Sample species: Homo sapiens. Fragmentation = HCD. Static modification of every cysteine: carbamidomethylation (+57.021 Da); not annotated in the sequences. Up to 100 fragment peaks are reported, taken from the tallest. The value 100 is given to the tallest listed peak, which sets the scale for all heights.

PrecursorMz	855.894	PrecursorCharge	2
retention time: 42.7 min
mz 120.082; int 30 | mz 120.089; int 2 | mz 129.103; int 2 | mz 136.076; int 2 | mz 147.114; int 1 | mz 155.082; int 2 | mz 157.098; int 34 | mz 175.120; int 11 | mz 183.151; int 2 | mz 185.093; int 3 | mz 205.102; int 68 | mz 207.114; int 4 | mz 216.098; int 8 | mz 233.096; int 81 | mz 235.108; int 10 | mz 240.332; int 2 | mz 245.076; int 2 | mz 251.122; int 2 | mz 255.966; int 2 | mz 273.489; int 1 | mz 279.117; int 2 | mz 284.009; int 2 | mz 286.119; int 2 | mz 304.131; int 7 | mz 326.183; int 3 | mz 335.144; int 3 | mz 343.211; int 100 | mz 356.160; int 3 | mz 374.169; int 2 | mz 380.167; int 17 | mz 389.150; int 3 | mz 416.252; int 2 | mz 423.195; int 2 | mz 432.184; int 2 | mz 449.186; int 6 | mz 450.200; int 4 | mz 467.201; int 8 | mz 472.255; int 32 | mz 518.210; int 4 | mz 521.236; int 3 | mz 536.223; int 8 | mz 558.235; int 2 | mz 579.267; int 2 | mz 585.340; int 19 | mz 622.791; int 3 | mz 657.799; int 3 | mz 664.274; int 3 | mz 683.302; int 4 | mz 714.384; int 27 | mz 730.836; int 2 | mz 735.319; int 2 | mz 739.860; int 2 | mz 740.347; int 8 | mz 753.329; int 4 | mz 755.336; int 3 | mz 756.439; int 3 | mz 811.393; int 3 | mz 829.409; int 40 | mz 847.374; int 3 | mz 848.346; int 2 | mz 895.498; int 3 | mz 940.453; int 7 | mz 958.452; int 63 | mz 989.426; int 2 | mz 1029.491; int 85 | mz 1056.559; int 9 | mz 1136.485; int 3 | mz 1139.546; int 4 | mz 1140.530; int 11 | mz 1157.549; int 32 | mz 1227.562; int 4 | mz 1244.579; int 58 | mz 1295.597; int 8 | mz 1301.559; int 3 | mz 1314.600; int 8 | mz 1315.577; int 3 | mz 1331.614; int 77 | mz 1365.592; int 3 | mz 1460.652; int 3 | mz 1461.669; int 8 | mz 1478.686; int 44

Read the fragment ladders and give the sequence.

The precursor is at m/z 855.894, its charge is 2+, and its neutral mass is 1709.773 Da.

y series (read from the C-terminus; start 19.018, water plus a proton):
y1 175.120: +156.102 = R
y3 343.211: +168.091 = a mass that would fit A + P
y4 472.255: +129.044 = E
y5 585.340: +113.085 = L/I
y6 714.384: +129.044 = E
y7 829.409: +115.025 = D
y8 958.452: +129.043 = E
y9 1029.491: +71.039 = A
y10 1157.549: +128.058 = Q
y11 1244.579: +87.030 = S
y12 1331.614: +87.035 = S
y13 1478.686: +147.072 = F
From: last y ion; to: whole peptide (MH+); difference: 232.09 = a mass that would fit M + T

b ladder as read from the N-terminus, with a proton (1.007) as the base:
b2 233.096: +232.089 = a mass that would fit M + T
b3 380.167: +147.071 = F
b4 467.201: +87.034 = S
b? 753.329: +286.128 = a gap, not read here

Reading, N- to C-terminus: [gap 232.089]FSSQAEDELE[gap 168.091]R (unresolved stretches are given as masses). L stands for leucine or isoleucine, which have the same mass.

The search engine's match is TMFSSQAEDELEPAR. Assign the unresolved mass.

TM accounts for the 232.089 gap (calc. 232.088).
PA accounts for the 168.091 gap (calc. 168.090).
Its calculated mass is 1709.757 Da, and the precursor gives 1709.773.

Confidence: confident
Peak annotations: imm(F) 120.082 | y1 175.120 | a2 205.102 | int(FS-CO) 207.114 | int(SQ) 216.098 | b2 233.096 | int(FS) 235.108 | int(ED) 245.076 | int(MF-CO) 251.122 | int(MF) 279.117 | y3-NH3 326.183 | y3 343.211 | int(SSQA) 374.169 | b3 380.167 | b4-H2O 449.186 | int(FSSQ) 450.200 | b4 467.201 | y4 472.255 | b5-H2O 536.223 | y5 585.340 | y11++ 622.791 | y12-NH3++ 657.799 | b6-H2O 664.274 | y6 714.384 | y13-H2O++ 730.836 | b7-H2O 735.319 | b7 753.329 | y7-H2O 811.393 | y7 829.409 | p-NH3++ 847.374 | y8 958.452 | y9 1029.491 | y10-H2O 1139.546 | y10-NH3 1140.530 | y10 1157.549 | y11-NH3 1227.562 | y11 1244.579 | y12-NH3 1314.600 | y12 1331.614 | y13-NH3 1461.669 | y13 1478.686